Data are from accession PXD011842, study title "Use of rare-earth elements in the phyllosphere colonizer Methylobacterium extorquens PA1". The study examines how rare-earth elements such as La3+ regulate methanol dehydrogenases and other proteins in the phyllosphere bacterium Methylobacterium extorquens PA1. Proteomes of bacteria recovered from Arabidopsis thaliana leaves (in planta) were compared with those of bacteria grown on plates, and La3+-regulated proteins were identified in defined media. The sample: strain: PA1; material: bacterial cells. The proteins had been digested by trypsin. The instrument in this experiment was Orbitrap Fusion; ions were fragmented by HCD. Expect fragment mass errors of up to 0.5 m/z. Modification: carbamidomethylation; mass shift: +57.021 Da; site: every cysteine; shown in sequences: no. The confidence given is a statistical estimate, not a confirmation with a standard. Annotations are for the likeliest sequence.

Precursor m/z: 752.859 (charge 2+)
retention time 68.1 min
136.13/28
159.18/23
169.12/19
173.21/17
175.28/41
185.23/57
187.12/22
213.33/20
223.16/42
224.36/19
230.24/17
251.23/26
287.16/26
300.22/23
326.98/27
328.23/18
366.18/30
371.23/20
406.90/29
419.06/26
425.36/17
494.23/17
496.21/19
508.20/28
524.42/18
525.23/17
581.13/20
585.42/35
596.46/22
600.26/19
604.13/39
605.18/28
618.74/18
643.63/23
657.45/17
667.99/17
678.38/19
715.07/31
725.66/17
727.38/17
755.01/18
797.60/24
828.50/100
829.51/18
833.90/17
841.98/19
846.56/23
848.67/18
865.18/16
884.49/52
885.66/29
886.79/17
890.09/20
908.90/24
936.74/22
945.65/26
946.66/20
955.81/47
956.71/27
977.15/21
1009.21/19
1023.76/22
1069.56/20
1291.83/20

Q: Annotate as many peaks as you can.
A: {"175.28": "y1 +R", "425.36": "y3 +SY", "524.42": "y4 +V", "797.60": "y7 +AMA", "884.49": "y8 +S", "955.81": "y9 +A", "251.23": "b2 +SY", "366.18": "b3 +D", "223.16": "a2", "136.13": "Imm-Y", "885.66": "y8 iso1", "956.71": "y9 iso1"}

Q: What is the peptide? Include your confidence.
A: SYDAIASAMAVSYR, very high

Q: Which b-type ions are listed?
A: b2 and b3.

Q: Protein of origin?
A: Response regulator transcription factor (KEC54_23205, A0AAX3WFF5), residues 179 to 192; the same sequence is also encoded elsewhere (other genes: 2).